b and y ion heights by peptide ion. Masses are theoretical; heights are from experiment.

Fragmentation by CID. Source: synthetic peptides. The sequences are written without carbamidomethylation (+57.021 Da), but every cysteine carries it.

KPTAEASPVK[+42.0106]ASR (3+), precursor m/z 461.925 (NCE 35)
  175.12:20 y1
  226.15:10 b2
  252.15:60 y4^2+
  262.15:70 y2
  299.66:10 b6^2+
  333.19:240 y3
  343.18:100 b7^2+
  350.21:999 y6^2+
  391.71:90 b8^2+
  393.73:70 y7^2+
  398.24:20 b4
  429.25:10 y8^2+
  441.24:170 b9^2+
  503.29:270 y4
  526.29:260 b10^2+
  527.28:30 b5
  561.81:90 b11^2+
  579.81:20 y11^2+
  598.32:70 b6
  602.36:40 y5
  605.33:40 b12^2+
  628.34:20 y12^2+
  685.35:390 b7
  699.41:170 y6
  881.47:30 b9

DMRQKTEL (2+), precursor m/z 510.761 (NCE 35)
  362.19:40 y3
  380.69:40 b6^2+
  387.73:70 y6^2+
  403.18:30 b3
  445.21:200 b7^2+
  453.25:999 y7^2+
  490.29:10 y4
  531.23:30 b4
  659.33:190 b5
  760.38:30 b6
  774.45:20 y6

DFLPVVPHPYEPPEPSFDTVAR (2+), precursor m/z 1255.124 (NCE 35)
  446.27:90 y4
  473.24:10 b4
  561.30:10 y5
  572.31:40 b5
  608.30:50 y11^2+
  671.38:60 b6
  672.83:20 y12^2+
  802.88:80 y14^2+
  871.41:40 y15^2+
  892.45:350 y8
  905.49:120 b8
  919.94:210 y16^2+
  969.47:110 y17^2+
  1021.49:30 y9
  1067.53:519 y19^2+
  1118.55:50 y10
  1124.08:60 y20^2+
  1165.60:40 b10
  1197.61:370 y21^2+
  1215.60:999 y11
  1294.65:350 b11
  1344.64:70 y12
  1507.71:40 y13
  1604.76:579 y14
  1617.79:110 b14
  1741.82:40 y15
  1838.87:500 y16
  1937.94:20 y17